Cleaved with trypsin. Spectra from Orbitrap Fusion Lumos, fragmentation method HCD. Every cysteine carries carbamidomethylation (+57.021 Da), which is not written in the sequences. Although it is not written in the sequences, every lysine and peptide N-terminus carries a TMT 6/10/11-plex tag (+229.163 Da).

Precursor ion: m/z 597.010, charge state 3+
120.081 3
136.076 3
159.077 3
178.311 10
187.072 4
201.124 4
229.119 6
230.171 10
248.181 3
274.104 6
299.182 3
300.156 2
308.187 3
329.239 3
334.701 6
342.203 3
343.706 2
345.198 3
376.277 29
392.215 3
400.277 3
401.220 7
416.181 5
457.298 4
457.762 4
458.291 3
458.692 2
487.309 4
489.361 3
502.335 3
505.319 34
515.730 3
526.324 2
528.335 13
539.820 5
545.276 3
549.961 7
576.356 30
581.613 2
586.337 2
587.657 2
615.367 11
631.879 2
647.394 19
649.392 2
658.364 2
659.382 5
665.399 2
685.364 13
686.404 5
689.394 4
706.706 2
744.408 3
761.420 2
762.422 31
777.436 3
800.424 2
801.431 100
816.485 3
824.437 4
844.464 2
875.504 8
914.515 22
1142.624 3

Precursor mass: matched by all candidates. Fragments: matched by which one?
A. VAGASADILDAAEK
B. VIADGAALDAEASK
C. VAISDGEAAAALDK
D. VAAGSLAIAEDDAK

VAGASADILDAAEK, labeled A.

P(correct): 99%
Labelled peaks: 159.077 [AS internal], 187.072 [AD internal], 201.124 [DI-CO internal], 229.119 [DI internal], 230.171 [cleaved tag], 274.104 [SAD internal], 300.156 [ADI internal], 329.239 [b1], 342.203 [DIL internal], 376.277 [y1], 400.277 [b2], 457.298 [b3], 487.309 [y2-H2O], 505.319 [y2], 528.335 [b4], 576.356 [y3], 615.367 [b5], 647.394 [y4], 686.404 [b6], 744.408 [y5-H2O], 762.422 [y5], 801.431 [b7], 875.504 [y6], 914.515 [b8], 1142.624 [b10]